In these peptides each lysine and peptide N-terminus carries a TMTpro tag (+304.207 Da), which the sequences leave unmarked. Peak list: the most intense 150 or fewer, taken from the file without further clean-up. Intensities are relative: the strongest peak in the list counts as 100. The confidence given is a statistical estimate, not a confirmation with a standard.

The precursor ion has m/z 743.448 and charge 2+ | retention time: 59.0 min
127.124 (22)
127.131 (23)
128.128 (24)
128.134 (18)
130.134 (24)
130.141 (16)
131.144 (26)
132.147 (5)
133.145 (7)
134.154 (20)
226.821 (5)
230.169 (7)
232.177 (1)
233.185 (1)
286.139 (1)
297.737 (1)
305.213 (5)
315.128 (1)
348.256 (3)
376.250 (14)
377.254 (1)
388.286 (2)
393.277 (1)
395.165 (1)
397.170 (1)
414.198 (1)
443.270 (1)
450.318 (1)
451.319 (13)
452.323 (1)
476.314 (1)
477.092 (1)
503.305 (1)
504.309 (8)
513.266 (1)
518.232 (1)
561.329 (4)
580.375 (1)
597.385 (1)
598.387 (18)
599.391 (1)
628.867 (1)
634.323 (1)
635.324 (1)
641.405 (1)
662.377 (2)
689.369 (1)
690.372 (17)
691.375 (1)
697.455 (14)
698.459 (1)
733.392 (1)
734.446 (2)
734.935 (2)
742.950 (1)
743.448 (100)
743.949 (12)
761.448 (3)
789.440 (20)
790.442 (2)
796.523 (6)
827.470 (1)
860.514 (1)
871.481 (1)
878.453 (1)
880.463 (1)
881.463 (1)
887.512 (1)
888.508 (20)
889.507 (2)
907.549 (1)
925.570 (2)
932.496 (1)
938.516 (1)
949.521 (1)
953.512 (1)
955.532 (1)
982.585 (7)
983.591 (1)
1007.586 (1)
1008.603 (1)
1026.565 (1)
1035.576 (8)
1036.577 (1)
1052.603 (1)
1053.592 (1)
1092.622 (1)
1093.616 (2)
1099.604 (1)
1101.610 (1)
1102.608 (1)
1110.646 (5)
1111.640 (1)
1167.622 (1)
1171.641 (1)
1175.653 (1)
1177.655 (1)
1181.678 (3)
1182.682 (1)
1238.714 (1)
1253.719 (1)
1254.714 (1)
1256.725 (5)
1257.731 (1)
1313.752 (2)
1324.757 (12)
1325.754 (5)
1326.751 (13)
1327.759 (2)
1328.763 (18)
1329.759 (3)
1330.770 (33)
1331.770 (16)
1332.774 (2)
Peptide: AQGEVVFK 0.99
PTMs: only the fixed ones
Elemental formula: C56[13C]14H114N12[15N]4O18
Backbone bonds with an ion: 7 of 7
Order not shown by the fragments: none
Identified fragments:
ion	m/z
precursor++	743.448
reporter	131.144
reporter	130.134
reporter	128.128
reporter	127.131
reporter	127.124
b(5)	789.440
reporter	134.154
b(6)	888.508
y(2)	598.387
reporter	128.134
b(4)	690.372
reporter	130.141
b(1)	376.250
y(3)	697.455
y(1)	451.319
precursor++ isotope	743.949
b(7)	1035.576
b(2)	504.309
reporter	133.145
y(6)	982.585
y(4)	796.523
cleaved tag	305.213
y(7)	1110.646
reporter	132.147
b(3)	561.329
a(1)	348.256
a(5)	761.448
a(4)	662.377
precursor-NH3++	734.935
y(7)-NH3	1093.616
y(5)	925.570
b(6) isotope	889.507
b(5) isotope	790.442
precursor-H2O++	734.446
b(7) isotope	1036.577
a(6)	860.514
a(2)	476.314
y(2) isotope	599.391
a(7)	1007.586
y(6) isotope	983.591
b(4) isotope	691.375
y(3) isotope	698.459
internal-QGE	315.128
internal-QGEV	414.198
y(1) isotope	452.323
internal-GEV	286.139
b(6)-NH3	871.481
y(7) isotope	1111.640
y(5)-H2O	907.549
b(1) isotope	377.254
y(2)-H2O	580.375

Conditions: Protease for the digest: trypsin. The spectra were recorded on Orbitrap Fusion Lumos.